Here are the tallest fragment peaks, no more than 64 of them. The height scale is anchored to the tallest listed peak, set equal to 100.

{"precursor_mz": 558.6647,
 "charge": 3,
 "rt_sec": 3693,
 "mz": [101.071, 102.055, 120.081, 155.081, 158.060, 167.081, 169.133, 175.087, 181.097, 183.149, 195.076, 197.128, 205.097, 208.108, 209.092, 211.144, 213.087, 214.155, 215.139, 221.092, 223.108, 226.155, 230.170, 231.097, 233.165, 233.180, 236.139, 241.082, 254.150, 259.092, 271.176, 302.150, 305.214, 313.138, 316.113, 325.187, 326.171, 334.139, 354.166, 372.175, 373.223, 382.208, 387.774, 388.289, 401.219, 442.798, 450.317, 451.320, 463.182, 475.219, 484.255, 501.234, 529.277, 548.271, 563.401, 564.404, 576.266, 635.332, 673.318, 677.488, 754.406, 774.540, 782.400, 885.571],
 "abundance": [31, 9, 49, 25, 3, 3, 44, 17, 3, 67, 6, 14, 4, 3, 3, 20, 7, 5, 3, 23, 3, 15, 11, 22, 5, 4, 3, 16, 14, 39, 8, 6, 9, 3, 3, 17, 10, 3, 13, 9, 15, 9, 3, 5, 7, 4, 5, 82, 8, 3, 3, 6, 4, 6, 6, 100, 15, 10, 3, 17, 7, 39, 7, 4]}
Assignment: EEIFGPVQPILK[TMTpro]
Chance of being right: 99%
Lower-ranked matches: n/a
Modifications: a TMTpro tag on K12 | Formula: C73[13C]7H129N15[15N]2O21 | Calculated monoisotopic mass: 1672.9724 Da | Intensity explained: 76% | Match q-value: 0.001 | Protein: Retinaldehyde dehydrogenase 3 (ALDH1A3, P47895) | Protein positions: 410-421 | Measured neutral mass: 1672.972 Da
Fragment ions: 451.32 (y1) | 564.40 (y2) | 677.49 (y3) | 774.54 (y4) | 387.77 (y4^2) | 259.09 (b2) | 372.18 (b3) | 576.27 (b5) | 673.32 (b6) | 885.57 (y5-NH3) | 241.08 (b2-H2O) | 354.17 (b3-H2O) | 501.23 (b4-H2O) | 102.06 (a1) | 231.10 (a2) | 548.27 (a5) | 155.08 (internal-GP) | 169.13 (internal-PV-CO) | 183.15 (internal-PI-CO) | 197.13 (internal-PV) | 205.10 (internal-FG) | 211.14 (internal-PI) | 254.15 (internal-GPV) | 302.15 (internal-FGP) | 325.19 (internal-PVQ) | 382.21 (internal-GPVQ) | 401.22 (internal-FGPV) | 101.07 (immonium Q) | 120.08 (immonium F) | 305.21 (intact tag)

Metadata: Species: Homo sapiens. Conditions of this sample: strain: PC3; fraction: 7. Proteins were digested with trypsin. Precursors were fragmented using HCD; instrument: Q Exactive.